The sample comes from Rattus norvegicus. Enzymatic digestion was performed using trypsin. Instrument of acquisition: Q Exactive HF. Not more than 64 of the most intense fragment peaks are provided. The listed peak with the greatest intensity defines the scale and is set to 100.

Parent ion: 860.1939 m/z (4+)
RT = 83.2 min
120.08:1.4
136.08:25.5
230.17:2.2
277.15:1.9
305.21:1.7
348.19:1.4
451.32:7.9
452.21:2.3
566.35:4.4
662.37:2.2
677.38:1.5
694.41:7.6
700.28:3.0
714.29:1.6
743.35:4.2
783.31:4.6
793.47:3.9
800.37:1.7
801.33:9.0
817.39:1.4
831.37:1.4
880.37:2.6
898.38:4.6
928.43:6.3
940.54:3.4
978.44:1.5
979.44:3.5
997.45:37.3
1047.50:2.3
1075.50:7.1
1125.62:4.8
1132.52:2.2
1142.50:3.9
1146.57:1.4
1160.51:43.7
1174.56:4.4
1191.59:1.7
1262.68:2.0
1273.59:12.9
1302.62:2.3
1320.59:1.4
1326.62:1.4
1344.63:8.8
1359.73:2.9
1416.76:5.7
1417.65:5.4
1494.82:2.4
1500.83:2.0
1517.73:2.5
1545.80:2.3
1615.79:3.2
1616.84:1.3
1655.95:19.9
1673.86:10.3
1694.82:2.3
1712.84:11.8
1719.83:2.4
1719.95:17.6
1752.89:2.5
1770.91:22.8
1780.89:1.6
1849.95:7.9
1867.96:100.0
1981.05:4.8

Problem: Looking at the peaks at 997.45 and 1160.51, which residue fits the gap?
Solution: The step is 163.06; tyrosine (Y) has residue mass 163.06 and matches it.

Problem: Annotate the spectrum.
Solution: 451.32 y1+; 566.35 y2+; 694.41 y3+; 793.47 y4+; 940.54 y5+; 1125.62 y7+; 1262.68 y8+; 1359.73 y9+; 1416.76 y10+; 1545.80 y11+; 1616.84 y12+; 1673.86 y13+; 1770.91 y14+; 1867.96 y15+; 1981.05 y16+; 700.28 b7+; 801.33 b8+; 898.38 b9+; 997.45 b10+; 1160.51 b11+; 1273.59 b12+; 1344.63 b13+; 677.38 y3-NH3+; 1752.89 y14-H2O+; 1849.95 y15-H2O+; 783.31 b8-H2O+; 880.37 b9-H2O+; 979.44 b10-H2O+; 1142.50 b11-H2O+; 1326.62 b13-H2O+; 1132.52 a11+; 277.15 internal YL; 348.19 internal YLA; 452.21 internal PPGAE; 120.08 imm. F; 136.08 imm. Y; 305.21 intact tag

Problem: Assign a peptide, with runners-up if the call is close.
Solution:
1. SPEEGAETPVYLALLPPGAEGPHGQFVQDK[TMTpro]: 98%

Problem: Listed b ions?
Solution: b7, b8, b9, b10, b11, b12 and b13.

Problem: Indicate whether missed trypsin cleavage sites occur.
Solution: No missed cleavages.